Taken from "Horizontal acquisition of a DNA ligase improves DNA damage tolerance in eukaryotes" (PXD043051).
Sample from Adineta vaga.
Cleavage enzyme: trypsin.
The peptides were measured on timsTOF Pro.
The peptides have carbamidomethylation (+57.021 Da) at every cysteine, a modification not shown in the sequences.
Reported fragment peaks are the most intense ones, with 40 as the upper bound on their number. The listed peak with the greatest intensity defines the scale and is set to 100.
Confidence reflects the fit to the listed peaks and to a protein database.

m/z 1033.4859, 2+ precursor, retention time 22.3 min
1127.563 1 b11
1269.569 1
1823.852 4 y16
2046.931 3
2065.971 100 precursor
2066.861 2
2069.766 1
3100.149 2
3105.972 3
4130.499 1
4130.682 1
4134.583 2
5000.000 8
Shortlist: {"KNPESATATNLQACNQYR": "low"}
Observed mass: 2064.957 Da